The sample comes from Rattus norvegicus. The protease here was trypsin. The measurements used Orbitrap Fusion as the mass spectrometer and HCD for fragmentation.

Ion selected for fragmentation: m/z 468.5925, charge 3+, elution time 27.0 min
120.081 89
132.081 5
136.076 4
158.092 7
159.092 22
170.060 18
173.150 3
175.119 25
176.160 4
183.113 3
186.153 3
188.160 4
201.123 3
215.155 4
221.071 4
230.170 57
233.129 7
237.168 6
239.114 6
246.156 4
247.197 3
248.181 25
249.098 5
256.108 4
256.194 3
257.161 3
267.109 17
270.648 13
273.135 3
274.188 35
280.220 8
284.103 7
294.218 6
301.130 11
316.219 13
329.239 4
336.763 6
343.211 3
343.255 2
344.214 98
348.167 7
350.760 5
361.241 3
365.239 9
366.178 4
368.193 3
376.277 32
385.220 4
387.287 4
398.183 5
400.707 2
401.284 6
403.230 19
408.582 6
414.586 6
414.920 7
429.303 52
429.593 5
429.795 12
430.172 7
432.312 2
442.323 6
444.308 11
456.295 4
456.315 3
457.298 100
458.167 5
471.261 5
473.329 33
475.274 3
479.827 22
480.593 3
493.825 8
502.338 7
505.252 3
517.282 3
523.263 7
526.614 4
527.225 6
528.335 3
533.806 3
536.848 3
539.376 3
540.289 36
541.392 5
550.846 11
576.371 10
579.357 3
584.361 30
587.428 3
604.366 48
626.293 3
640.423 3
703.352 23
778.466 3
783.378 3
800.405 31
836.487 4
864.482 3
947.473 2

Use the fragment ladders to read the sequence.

Precursor neutral mass is 1402.756 Da (m/z 468.5925, charge state 3+).

y series (read from the C-terminus; start 19.018, water plus a proton):
y1 175.119: +156.101 = R
y2 274.188: +99.069 = V
y3 403.230: +129.042 = E
y4 540.289: +137.059 = H
y5 703.352: +163.063 = Y
y6 800.405: +97.053 = P
y7 947.473: +147.068 = F
Beyond the last y ion, up to the whole peptide (MH+): 456.29 = a gap that may be A + R, or L/I + N, or Q + V, after taking off the terminal +229.16 (this step gives no order)

Take a proton (1.007) as the start and read the b series from the N-terminus:
b1 344.214: +343.207 = N with the terminal +229.16
b2 457.298: +113.084 = L/I
b3 604.366: +147.068 = F
b5 864.482: +260.116 = a gap that may be L/I + M(+15.99), or P + Y (this step gives no order)

Match: [+229.1629]-NIFPYHEVR, calculated mass 1402.756 Da. The ladders do not distinguish L from I.

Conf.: high
Marked peaks: 175.12 = y1; 274.19 = y2; 403.23 = y3; 540.29 = y4; 270.65 = y4 2+; 703.35 = y5; 800.41 = y6; 400.71 = y6 2+; 947.47 = y7; 344.21 = b1; 457.30 = b2; 604.37 = b3; 864.48 = b5; 158.09 = y1-NH3; 257.16 = y2-NH3; 385.22 = y3-H2O; 523.26 = y4-NH3; 783.38 = y6-NH3; 316.22 = a1; 429.30 = a2; 576.37 = a3; 836.49 = a5; 239.11 = int HE-CO; 249.10 = int HE-H2O; 267.11 = int HE; 273.14 = int YH-CO; 301.13 = int YH; 348.17 = int HEV-H2O; 366.18 = int HEV; 398.18 = int PYH; 430.17 = int YHE; 527.23 = int PYHE; 626.29 = int PYHEV; 120.08 = imm F; 136.08 = imm Y; 230.17 = intact tag